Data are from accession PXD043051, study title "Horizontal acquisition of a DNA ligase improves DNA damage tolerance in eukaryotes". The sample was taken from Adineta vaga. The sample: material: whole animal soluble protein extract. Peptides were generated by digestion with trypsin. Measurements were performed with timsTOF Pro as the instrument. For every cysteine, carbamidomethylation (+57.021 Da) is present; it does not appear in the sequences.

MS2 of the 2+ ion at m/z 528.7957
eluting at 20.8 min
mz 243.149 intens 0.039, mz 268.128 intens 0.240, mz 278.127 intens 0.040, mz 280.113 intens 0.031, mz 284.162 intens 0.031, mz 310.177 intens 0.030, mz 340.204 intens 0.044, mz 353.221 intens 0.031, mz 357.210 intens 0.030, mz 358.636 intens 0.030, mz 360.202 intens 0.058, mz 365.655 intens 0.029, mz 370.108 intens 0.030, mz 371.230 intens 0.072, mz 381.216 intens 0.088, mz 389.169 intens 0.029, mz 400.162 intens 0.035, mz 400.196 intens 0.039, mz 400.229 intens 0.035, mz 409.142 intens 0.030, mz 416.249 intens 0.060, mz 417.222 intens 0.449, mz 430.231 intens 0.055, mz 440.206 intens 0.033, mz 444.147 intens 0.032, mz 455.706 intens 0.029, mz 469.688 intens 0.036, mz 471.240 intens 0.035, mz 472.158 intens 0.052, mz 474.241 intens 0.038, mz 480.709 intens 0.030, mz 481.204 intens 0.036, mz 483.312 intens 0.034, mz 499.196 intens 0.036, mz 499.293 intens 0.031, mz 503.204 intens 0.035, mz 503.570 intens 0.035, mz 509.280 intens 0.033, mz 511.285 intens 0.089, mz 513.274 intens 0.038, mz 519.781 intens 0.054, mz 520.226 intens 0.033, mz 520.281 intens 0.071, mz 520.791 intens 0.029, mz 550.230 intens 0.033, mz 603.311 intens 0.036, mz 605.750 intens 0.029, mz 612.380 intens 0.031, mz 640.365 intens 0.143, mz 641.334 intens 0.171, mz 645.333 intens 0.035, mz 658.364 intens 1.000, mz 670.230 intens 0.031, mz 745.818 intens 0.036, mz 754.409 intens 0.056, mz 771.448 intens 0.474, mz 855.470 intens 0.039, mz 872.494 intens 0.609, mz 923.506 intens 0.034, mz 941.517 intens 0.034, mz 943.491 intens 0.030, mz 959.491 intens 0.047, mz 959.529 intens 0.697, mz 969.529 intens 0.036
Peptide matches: {"PSTLQLGGQR": "secure"}
Modified residues: none; Theoretical neutral mass: 1055.5724 Da; Intensity explained: 73%; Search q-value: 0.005; Residues whose order the peaks leave open: Q5-L6, Q9-R10
Fragment annotation: 360.202 is y3; 417.222 is y4; 658.364 is y6; 771.448 is y7; 872.494 is y8; 959.529 is y9; 640.365 is b6; 754.409 is b8; 400.196 is y4-NH3; 513.274 is y5-NH3; 641.334 is y6-NH3; 855.470 is y8-NH3; 941.517 is y9-H2O; 268.128 is b3-H2O; 381.216 is b4-H2O; 509.280 is b5-H2O; 519.781 is precursor-H2O++; 520.281 is precursor-NH3++; 430.231 is internal STLQ